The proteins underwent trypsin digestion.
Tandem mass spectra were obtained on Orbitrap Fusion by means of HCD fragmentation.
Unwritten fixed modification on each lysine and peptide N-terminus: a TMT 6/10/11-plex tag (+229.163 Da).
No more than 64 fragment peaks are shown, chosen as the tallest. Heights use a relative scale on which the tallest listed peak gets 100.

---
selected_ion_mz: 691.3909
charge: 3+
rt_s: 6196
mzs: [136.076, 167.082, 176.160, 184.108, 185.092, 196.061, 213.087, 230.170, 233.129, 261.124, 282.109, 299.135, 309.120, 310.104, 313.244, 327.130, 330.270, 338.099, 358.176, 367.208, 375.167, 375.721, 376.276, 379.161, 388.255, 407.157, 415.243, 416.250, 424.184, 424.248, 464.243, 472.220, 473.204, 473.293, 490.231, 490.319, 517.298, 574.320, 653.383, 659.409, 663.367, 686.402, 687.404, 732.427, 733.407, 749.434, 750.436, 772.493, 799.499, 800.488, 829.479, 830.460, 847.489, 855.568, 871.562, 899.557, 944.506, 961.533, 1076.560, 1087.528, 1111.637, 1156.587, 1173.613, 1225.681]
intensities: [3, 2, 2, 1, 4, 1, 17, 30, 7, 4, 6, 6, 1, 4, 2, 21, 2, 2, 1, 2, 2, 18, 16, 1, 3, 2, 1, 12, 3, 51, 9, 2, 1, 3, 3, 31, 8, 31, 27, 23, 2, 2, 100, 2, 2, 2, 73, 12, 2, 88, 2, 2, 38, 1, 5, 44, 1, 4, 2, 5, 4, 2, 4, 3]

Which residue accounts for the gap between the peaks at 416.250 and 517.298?
The two peaks differ by 101.048; this matches threonine (T), residue mass 101.048.

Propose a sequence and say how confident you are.
WTGLIVPDNPPYNK (0.99)

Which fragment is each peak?
y1 (376.276), y2 (490.319), y3 (653.383), y4 (750.436), y4++ (375.721), y5 (847.489), y5++ (424.248), y6 (961.533), y7 (1076.560), y8 (1173.613), b1 (416.250), b2 (517.298), b3 (574.320), b4 (687.404), b5 (800.488), b6 (899.557), b8 (1111.637), b9 (1225.681), y2-NH3 (473.293), y4-H2O (732.427), y4-NH3 (733.407), y4-NH3++ (367.208), y5-NH3 (830.460), y6-NH3 (944.506), y8-NH3 (1156.587), a1 (388.255), a4 (659.409), a5 (772.493), a6 (871.562), internal PD-CO (185.092), internal PD (213.087), internal PY-CO (233.129), internal PY (261.124), internal PDN (327.130), internal PPY (358.176), internal PYN (375.167), internal PDNP (424.184), internal NPPY (472.220), immonium Y (136.076), whole tag (230.170)

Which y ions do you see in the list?
y1, y2, y3, y4, y5, y6, y7 and y8.

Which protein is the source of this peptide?
Ubiquitin-conjugating enzyme E2-18 kDa (Ubc10, Q7K738), residues 35 to 48.